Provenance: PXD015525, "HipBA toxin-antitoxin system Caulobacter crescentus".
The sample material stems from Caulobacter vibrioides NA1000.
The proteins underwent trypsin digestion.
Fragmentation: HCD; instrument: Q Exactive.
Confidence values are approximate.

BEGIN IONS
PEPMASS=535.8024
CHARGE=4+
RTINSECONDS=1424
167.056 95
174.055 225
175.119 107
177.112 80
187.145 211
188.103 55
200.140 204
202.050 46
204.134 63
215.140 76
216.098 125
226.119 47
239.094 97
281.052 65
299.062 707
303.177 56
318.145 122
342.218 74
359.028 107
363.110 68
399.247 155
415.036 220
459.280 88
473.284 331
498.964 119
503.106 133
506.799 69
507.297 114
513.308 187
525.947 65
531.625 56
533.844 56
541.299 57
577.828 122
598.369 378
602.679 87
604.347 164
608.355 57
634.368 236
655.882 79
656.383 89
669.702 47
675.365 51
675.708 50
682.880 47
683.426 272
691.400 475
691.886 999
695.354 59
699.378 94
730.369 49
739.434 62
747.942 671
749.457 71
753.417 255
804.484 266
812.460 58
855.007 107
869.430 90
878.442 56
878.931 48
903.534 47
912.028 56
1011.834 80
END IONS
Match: VW[+31.9898]NTLLADERVKPIGLGAR (90%)
Formula: C95H158N28O28
Precursor mass error: +0.2 ppm
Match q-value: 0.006
From protein: aminomethyltransferase (gcvT, A0A0H3CD57)
Residues: 214-232
Measured neutral mass: 2139.180 Da
Ions assigned:
  175.119 y1
  303.177 y3
  318.145 b2
  342.218 y7(2+)
  399.247 y11(3+)
  473.284 y5
  498.964 y14(3+)
  533.844 y10(2+)
  598.369 y11(2+)
  608.355 y17(3+)
  655.882 y12(2+)
  656.383 y12(2+)+i
  682.880 y13-NH3(2+)
  683.426 y7
  691.400 y13(2+)
  739.434 y14-NH3(2+)
  747.942 y14(2+)
  804.484 y15(2+)
  855.007 y16(2+)
  912.028 y17(2+)